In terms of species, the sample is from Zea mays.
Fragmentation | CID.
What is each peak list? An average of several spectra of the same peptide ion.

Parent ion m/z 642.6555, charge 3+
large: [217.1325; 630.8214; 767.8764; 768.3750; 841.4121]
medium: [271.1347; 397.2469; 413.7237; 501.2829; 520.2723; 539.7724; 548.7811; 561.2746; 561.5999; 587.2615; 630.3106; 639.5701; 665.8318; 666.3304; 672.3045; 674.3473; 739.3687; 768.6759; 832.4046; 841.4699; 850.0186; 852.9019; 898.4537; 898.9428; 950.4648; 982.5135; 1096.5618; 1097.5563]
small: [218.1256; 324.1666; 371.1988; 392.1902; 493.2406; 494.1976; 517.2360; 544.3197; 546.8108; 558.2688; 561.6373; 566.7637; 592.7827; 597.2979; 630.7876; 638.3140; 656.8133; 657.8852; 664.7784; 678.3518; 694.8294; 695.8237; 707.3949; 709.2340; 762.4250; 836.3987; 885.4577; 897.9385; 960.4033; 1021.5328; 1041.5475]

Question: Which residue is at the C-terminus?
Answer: The residue is lysine (K).

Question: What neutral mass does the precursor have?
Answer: Take the m/z, subtract 1.00728, multiply what remains by 3, and you get 1924.945 Da.

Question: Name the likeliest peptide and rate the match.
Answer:
- MLFGFAYGGPFGHFLHK (secure, 99%)

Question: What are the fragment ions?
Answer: 841.4121 [y15 2+] | 768.3750 [y14 2+ isotope] | 767.8764 [y14 2+] | 217.1325 [a2] | 548.7811 [y10 2+] | 630.3106 [y11 2+] | 666.3304 [y12 2+ isotope] | 982.5135 [y8] | 1096.5618 [y10] | 665.8318 [y12 2+] | 739.3687 [y13 2+] | 397.2469 [y3] | 561.5999 [y15 3+ isotope] | 520.2723 [y9 2+] | 561.2746 [y15 3+] | 544.3197 [y4] | 897.9385 [y16 2+] | 885.4577 [y7] | 392.1902 [b3]